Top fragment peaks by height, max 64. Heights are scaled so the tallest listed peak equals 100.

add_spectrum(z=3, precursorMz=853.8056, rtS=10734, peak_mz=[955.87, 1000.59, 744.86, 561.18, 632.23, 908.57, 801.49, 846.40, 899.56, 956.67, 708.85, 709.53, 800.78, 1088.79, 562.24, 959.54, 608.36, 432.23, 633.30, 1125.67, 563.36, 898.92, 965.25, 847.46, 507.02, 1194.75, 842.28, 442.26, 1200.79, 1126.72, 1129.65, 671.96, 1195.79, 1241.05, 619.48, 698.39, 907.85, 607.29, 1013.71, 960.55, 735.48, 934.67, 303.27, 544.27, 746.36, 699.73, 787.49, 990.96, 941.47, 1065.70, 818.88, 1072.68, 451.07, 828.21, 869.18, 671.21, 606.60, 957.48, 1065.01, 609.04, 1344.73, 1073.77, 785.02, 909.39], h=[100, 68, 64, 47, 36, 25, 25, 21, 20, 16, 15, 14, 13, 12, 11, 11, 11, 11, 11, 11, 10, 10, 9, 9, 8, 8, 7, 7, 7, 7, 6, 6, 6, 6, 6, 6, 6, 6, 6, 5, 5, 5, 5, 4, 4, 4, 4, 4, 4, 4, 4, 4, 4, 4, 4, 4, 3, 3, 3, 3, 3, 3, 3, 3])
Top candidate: [+229.1629]-AGLAGVQDALSFGALLTLAEEQR, 0.99
Modifications: a TMT 6/10/11-plex tag on the N-terminus
Formula: C110[13C]4H188N29[15N]O36
Calculated mass: 2558.3907 Da
Precursor error: +1.7 ppm
Intensity explained: 57%
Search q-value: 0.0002
Protein: CUE domain-containing protein (PAPYR_6616, A0ABQ8UIP9)
Protein positions: 803-825
Order taken from the database: A1-V6, Q7-A9, S11-F12, G13-A14, T17-L18, Q22-R23
Peaks accounted for: {"303.27": "y2", "432.23": "y3", "507.02": "b9^2", "544.27": "y4-NH3", "561.18": "y4", "562.24": "y4 13C", "632.23": "y5", "633.30": "y5 13C", "698.39": "b6", "708.85": "b13^2 or y13-H2O^2", "735.48": "b14-H2O^2", "744.86": "b14^2", "800.78": "b15^2 or y15-H2O^2", "846.40": "y7", "847.46": "y7 13C", "898.92": "b17-H2O^2", "955.87": "b18-H2O^2", "959.54": "y8", "960.55": "y8 13C", "1072.68": "y9", "1073.77": "y9 13C", "1125.67": "b10", "1126.72": "b10 13C", "1194.75": "b11-H2O", "1195.79": "b11-H2O 13C", "1200.79": "y11"}

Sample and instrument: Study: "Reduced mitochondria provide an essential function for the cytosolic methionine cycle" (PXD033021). Sample from Paratrimastix pyriformis. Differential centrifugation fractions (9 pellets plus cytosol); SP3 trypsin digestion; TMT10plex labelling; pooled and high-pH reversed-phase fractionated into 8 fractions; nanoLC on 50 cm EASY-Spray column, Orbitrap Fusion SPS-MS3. Experimental condition: material: cells; tmt channels: differential centrifugation subcellular fractions (LOPIT). Enzymatic digestion was performed using trypsin. For these measurements the instrument was Orbitrap Fusion and fragmentation was done by CID. Fragments were measured at unit resolution, so match them within 0.5 m/z.